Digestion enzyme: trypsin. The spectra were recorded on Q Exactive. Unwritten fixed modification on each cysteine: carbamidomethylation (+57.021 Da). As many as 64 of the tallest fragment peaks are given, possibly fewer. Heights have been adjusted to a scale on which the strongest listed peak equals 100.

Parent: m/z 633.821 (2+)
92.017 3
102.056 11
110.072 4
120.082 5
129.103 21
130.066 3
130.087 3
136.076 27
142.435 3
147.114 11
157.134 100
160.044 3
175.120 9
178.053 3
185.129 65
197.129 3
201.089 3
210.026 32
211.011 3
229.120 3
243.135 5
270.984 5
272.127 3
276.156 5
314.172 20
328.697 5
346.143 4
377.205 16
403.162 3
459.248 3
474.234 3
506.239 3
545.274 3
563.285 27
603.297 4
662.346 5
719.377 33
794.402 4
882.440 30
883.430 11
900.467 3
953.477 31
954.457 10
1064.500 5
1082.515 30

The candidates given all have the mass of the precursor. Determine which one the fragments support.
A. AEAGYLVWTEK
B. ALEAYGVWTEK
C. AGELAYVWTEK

Answer: B (ALEAYGVWTEK). Matched fragment ions of the b and y series: 7 for A, 10 for B and 5 for C.

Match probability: 0.99
Assignments: {"immonium E": 102.056, "y(1)-H2O": 129.103, "y(1)-NH3": 130.087, "immonium Y": 136.076, "y(1)": 147.114, "a(2)": 157.134, "b(2)": 185.129, "internal-EA": 201.089, "internal-LE": 243.135, "y(2)": 276.156, "b(3)": 314.172, "y(3)": 377.205, "internal-YGVW": 506.239, "y(4)-H2O": 545.274, "y(4)": 563.285, "y(6)": 719.377, "y(7)": 882.440, "y(8)": 953.477, "y(9)-H2O": 1064.500, "y(9)": 1082.515}